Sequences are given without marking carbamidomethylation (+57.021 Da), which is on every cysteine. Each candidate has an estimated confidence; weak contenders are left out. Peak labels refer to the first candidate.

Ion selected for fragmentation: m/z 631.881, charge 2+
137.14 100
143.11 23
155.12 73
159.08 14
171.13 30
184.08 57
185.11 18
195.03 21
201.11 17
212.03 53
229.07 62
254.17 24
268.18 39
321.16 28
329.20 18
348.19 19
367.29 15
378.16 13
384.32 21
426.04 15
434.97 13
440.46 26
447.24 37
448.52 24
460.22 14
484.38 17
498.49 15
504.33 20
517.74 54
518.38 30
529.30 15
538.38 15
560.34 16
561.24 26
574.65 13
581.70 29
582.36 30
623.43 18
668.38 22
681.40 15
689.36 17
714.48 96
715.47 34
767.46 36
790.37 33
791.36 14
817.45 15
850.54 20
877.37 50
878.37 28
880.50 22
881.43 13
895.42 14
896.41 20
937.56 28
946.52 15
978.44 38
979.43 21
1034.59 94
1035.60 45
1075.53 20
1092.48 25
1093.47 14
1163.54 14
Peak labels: 155.12: y(1); 268.18: y(2); 367.29: y(3); 504.33: y(4); 714.48: y(6); 850.54: y(7); 426.04: y(7)^2; 937.56: y(8); 1034.59: y(9); 517.74: y(9)^2; 229.07: b(2); 896.41: b(8); 137.14: y(1)-H2O; 212.03: b(2)-NH3; 201.11: a(2); 715.47: y(6)+i; 1035.60: y(9)+i
Match: NNPSK[Label:13C(6)15N(2)]PLHVIK[Label:13C(6)15N(2)]
Confidence: 99%
PTMs: a heavy SILAC label on K5 and a heavy SILAC label on K11; Calculated mass: 1261.7478 Da; Matched intensity: 43%; Bonds covered: 8 of 10

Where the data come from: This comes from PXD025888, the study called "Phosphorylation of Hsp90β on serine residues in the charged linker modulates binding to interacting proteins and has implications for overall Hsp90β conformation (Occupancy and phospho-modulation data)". Derived from Homo sapiens. Instrument used: Orbitrap Fusion. Fragment tolerance: 0.5 m/z.